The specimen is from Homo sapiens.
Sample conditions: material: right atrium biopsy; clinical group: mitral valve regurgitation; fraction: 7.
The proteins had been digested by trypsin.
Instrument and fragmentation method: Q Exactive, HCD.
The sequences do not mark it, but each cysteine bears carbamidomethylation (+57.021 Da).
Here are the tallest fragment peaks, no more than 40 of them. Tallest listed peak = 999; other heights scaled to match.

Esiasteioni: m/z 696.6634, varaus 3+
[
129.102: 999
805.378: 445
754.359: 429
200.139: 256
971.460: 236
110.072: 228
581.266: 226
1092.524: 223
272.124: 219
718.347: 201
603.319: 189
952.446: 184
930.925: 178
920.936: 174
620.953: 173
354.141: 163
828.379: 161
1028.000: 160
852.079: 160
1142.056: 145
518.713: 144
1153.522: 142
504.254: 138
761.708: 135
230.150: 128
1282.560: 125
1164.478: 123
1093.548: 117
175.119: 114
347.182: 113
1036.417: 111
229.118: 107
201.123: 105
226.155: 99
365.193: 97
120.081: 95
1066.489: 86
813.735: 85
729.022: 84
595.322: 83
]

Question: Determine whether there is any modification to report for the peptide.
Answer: No, nothing to report.

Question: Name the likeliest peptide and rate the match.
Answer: NIHTDPKESNFSDVNTNR (almost certain)

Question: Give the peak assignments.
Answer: {"110.07": "H immonium", "120.08": "F immonium", "175.12": "y1", "200.14": "a2", "226.16": "int PK", "347.18": "b3-H2O", "354.14": "int HTD", "365.19": "b3", "504.25": "y4", "581.27": "b5", "603.32": "y5", "620.95": "y16^3+", "718.35": "y6", "754.36": "y13^2+", "805.38": "y7", "930.93": "y16^2+", "952.45": "y8", "1066.49": "y9", "1153.52": "y10", "1282.56": "y11"}